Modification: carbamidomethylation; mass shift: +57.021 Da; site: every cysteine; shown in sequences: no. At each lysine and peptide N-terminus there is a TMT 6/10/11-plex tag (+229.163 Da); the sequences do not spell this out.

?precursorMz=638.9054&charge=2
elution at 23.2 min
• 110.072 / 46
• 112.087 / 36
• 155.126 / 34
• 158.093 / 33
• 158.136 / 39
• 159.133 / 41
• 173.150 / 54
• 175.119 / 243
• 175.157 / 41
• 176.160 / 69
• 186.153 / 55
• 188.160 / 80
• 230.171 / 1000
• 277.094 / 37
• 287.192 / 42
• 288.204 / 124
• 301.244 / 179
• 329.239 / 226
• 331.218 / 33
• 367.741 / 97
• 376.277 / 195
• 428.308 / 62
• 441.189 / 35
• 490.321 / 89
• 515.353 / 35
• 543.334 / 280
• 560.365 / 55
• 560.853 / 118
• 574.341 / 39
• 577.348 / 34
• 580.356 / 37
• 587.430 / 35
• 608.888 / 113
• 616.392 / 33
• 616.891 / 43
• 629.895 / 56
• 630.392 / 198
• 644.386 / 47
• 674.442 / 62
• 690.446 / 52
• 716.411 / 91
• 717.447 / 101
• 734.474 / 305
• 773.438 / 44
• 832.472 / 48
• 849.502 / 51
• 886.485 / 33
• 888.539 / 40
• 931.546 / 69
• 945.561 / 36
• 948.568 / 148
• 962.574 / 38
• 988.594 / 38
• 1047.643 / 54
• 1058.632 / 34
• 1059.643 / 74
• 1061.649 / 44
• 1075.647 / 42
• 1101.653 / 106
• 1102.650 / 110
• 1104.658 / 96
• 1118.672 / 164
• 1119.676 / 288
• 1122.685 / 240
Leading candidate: VVDTTKR
Confidence: 0.99
Modifications: only the fixed ones; Molecular formula: C50[13C]8H103N13[15N]2O16; Monoisotopic mass: 1275.7916 Da; Bond coverage: 5 of 6; Taxon: Mus musculus
Fragment matches:
175.12 y1
734.47 y4
367.74 y4^2
849.50 y5
948.57 y6
329.24 b1
428.31 b2
543.33 b3
644.39 b4
158.09 y1-NH3
515.35 y2-NH3
717.45 y4-NH3
832.47 y5-NH3
931.55 y6-NH3
301.24 a1
616.39 a4
629.90 precursor-H2O^2
630.39 precursor-NH3^2
560.37 int(TTK)
112.09 immonium R-NH3
230.17 tag ion

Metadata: Origin (species): Mus musculus. The sample: material: skeletal muscle. Digest: trypsin. Acquisition instrument: Q Exactive HF.